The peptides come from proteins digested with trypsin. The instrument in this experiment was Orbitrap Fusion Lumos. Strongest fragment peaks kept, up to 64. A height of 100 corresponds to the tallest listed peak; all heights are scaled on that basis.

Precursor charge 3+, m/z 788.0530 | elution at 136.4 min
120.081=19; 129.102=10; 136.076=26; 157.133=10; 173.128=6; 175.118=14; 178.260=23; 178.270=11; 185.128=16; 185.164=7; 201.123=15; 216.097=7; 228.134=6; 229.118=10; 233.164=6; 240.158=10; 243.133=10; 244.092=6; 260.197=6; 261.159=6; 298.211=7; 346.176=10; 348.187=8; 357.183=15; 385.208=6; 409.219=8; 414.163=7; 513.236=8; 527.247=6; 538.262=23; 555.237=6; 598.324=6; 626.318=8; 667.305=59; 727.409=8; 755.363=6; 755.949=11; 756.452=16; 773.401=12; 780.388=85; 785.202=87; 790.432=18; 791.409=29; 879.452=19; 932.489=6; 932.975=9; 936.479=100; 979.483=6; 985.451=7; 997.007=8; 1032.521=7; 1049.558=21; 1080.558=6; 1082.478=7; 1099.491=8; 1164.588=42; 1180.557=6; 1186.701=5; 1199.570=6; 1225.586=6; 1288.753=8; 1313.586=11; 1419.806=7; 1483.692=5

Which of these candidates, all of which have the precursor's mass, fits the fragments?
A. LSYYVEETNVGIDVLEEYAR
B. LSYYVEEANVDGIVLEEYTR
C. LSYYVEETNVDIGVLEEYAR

Best fit: C
b and y ions with a match: 14 for A, 5 for B and 17 for C.

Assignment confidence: 99%
Interpreted peaks: imm. Y = 136.076 | a2 = 173.128 | y1 = 175.118 | b2 = 201.123 | internal-TN = 216.097 | internal-VE = 229.118 | internal-LE = 243.133 | b3-H2O = 346.176 | internal-VDIG = 385.208 | y3 = 409.219 | internal-SYY = 414.163 | internal-SYYV = 513.236 | b4 = 527.247 | y4 = 538.262 | a5 = 598.324 | b5 = 626.318 | y5 = 667.305 | b6 = 755.363 | y6 = 780.388 | y7 = 879.452 | y8 = 936.479 | b8 = 985.451 | y9 = 1049.558 | b9 = 1099.491 | y10 = 1164.588 | b10-H2O = 1180.557 | b11 = 1313.586 | b13 = 1483.692